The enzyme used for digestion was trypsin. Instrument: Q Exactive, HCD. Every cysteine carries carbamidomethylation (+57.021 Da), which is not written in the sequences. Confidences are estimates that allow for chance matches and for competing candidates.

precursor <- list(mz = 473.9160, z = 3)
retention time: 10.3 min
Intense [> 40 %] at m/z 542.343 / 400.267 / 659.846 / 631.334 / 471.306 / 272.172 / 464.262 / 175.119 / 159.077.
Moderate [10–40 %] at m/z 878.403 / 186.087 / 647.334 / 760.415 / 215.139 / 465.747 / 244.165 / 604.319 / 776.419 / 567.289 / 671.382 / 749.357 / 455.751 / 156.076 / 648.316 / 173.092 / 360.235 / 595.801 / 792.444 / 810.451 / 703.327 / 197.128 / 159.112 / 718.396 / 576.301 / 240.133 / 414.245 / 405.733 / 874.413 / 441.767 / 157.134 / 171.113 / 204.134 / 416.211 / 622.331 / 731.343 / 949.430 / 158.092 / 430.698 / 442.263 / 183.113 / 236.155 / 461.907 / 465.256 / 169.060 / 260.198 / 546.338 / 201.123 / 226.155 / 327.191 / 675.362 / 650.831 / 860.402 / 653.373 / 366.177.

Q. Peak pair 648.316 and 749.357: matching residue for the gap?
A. With a residue mass of 101.048, threonine (T) matches the gap of 101.041.

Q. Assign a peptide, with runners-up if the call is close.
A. TGFREGTEAAPRK 99%

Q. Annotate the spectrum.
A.
* 400.27 = y3 +PRK
* 471.31 = y4 +A
* 236.16 = y4(2+)
* 542.34 = y5 +A
* 671.38 = y6 +E
* 631.33 = y11(2+)
* 659.85 = y12(2+) +G
* 159.08 = b2 +TG
* 648.32 = b6
* 749.36 = b7 +T
* 878.40 = b8 +E
* 949.43 = b9 +A
* 653.37 = y6-H2O
* 327.19 = y6-H2O(2+)
* 622.33 = y11-H2O(2+)
* 650.83 = y12-H2O(2+)
* 731.34 = b7-H2O
* 366.18 = b7-H2O(2+)
* 860.40 = b8-H2O
* 430.70 = b8-H2O(2+)
* 240.13 = internal AAP

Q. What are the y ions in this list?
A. y3, y4, y5, y6, y11 and y12.

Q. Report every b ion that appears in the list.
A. b2, b6, b7, b8 and b9.